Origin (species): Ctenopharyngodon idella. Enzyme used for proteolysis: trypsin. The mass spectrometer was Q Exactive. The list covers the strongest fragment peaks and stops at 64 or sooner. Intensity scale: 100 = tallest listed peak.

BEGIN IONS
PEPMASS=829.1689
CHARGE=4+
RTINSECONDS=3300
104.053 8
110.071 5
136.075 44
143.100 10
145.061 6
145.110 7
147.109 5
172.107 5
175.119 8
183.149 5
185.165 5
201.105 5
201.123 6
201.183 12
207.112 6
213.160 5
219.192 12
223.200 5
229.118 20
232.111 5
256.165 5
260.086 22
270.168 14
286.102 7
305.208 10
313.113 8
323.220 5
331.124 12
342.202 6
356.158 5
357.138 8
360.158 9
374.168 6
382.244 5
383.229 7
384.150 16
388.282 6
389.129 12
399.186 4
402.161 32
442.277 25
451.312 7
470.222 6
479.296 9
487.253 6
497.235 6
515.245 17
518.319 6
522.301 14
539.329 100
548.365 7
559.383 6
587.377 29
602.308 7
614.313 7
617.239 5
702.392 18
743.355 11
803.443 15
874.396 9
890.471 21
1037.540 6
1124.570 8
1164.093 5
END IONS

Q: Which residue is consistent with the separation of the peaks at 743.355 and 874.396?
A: The interval measures 131.041 and matches methionine (M), residue mass 131.040.

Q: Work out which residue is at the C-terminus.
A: Arginine, symbol R.

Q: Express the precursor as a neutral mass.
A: In daltons, 3312.646, from (m/z − 1.00728) × 4.

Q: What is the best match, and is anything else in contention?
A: SGDAAIVEMIPGK[iTRAQ8plex]PMC[Carbamidomethyl]VESFSTYPPLGR, probability 0.99

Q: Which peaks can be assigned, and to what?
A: y1 at 175.12 | y4 at 442.28 | y5 at 539.33 | y5++ at 270.17 | y6 at 702.39 | y7 at 803.44 | y8 at 890.47 | y9 at 1037.54 | y10 at 1124.57 | y18++ at 1164.09 | b2 at 145.06 | b3 at 260.09 | b4 at 331.12 | b5 at 402.16 | b6 at 515.25 | b7 at 614.31 | b8 at 743.36 | b9 at 874.40 | y5-NH3 at 522.30 | b4-H2O at 313.11 | b5-H2O at 384.15 | b6-H2O at 497.24 | a5 at 374.17 | a6 at 487.25 | int(IV-CO) at 185.17 | int(VE-CO) at 201.12 | int(IV) at 213.16 | int(VE) at 229.12 | int(AAI) at 256.17 | int(IVE) at 342.20 | int(VEM) at 360.16 | int(PMC[Carbamidomethyl]) at 389.13 | int(PGK[iTRAQ8plex]) at 587.38 | int(PMC[Carbamidomethyl]VE) at 617.24 | immonium M at 104.05 | immonium Y at 136.08

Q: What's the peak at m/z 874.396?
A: m/z 874.396 corresponds to b9, i.e. the first 9 residues (SGDAAIVEM), charge 1+.

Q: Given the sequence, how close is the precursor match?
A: The computed m/z is 829.1698; the error is therefore -1.0 ppm.

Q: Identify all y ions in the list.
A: y1, y4, y5, y6, y7, y8, y9, y10 and y18.

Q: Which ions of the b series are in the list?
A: b2, b3, b4, b5, b6, b7, b8 and b9.